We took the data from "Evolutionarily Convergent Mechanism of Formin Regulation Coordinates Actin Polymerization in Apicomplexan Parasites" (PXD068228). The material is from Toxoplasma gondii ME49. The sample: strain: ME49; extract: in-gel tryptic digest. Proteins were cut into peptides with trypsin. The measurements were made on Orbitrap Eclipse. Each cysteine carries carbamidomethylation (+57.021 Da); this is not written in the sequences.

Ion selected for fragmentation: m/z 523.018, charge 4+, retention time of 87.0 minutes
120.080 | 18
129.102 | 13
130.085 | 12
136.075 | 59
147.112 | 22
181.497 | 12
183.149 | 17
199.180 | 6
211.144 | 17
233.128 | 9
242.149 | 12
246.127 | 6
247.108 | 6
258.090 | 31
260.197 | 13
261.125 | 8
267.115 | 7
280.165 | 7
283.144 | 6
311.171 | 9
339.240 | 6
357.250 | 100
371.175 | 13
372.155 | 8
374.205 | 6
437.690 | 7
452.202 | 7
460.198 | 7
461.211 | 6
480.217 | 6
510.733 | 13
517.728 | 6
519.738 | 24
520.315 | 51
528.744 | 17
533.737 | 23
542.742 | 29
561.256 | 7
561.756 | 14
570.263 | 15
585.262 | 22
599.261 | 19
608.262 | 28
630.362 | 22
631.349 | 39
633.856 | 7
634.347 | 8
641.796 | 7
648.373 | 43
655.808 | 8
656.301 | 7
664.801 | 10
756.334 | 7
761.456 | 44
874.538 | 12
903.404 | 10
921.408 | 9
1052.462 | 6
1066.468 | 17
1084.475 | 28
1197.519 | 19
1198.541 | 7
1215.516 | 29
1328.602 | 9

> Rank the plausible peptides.
#1 EKYHTDFYMLLQYPLK - 99%

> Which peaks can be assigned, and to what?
[(357.250, "y3+"), (136.075, "imm. Y"), (520.315, "y4+"), (761.456, "y6+"), (648.373, "y5+"), (631.349, "y5-NH3+"), (1215.516, "b9+"), (542.742, "b8++"), (1084.475, "b8+"), (608.262, "b9++"), (533.737, "b8-H2O++"), (147.112, "y1+"), (599.261, "b9-H2O++"), (120.080, "imm. F"), (183.149, "internal PL-CO"), (1066.468, "b8-H2O+"), (211.144, "internal PL"), (260.197, "y2+"), (129.102, "y1-H2O+"), (874.538, "y7+"), (242.149, "internal LQ"), (130.085, "y1-NH3+"), (903.404, "b7-H2O+"), (664.801, "b10++"), (921.408, "b7+"), (1328.602, "b10+"), (233.128, "internal YP-CO"), (261.125, "internal YP"), (452.202, "b7-H2O++"), (756.334, "b6-H2O+"), (374.205, "internal YPL"), (461.211, "b7++"), (339.240, "y3-H2O+")]

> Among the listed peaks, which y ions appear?
y1, y2, y3, y4, y5, y6 and y7.

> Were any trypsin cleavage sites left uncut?
Missed cleavages: 1; C-terminal to K2.

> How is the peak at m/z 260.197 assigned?
The signal at m/z 260.197 corresponds to y2+, namely the last 2 residues (LK), charge 1+.

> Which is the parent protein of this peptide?
aspartate--tRNA ligase (TGME49_202530, S8F9A0), residues 654 to 669.